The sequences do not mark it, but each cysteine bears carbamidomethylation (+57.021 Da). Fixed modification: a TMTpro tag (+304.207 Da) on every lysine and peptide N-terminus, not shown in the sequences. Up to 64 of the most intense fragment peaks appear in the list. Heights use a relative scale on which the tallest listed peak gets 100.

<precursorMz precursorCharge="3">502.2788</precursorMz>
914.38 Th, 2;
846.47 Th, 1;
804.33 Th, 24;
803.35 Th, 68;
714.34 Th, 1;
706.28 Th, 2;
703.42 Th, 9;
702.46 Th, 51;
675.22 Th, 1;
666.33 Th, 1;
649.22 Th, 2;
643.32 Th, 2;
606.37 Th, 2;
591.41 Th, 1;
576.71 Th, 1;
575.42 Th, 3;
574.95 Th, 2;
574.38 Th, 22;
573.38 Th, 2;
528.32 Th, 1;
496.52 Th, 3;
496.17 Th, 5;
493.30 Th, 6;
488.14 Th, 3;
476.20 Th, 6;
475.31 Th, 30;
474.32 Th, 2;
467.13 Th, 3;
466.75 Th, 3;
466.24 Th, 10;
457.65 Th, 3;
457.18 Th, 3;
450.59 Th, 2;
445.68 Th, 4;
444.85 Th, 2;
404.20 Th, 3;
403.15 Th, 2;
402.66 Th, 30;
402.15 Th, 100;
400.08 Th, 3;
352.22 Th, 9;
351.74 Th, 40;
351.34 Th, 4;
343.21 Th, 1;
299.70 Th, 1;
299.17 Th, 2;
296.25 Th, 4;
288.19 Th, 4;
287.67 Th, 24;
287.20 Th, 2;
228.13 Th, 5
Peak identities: y2 at 288.19 | y7 at 706.28 | y8 at 803.35 | y8^2 at 402.15 | y9^2 at 466.24 | b1 at 404.20 | b2 at 475.31 | b3 at 574.38 | b4 at 702.46 | b4^2 at 351.74 | y9-NH3 at 914.38 | b3^2 or y5-H2O^2 at 287.67 | b2+i at 476.20 | b4+i at 703.42 | y8+i at 804.33
Match: VAVQPGGCSGLR
Match probability: 99%
Modified residues: only the fixed ones; Error: -0.4 ppm; Share of listed intensity explained: 77%; Bonds covered: 6 of 11; Order taken from the database: G6-G10, L11-R12

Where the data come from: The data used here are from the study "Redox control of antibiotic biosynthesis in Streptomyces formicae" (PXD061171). The sample is from Streptomyces formicae. Sample conditions: material: whole-cell biomass; medium: SFM agar; time: 5 days growth. The enzyme used for digestion was trypsin. Mass spectrometer Orbitrap Eclipse, fragmentation CID. The fragment scans are low resolution (about ±0.5 m/z).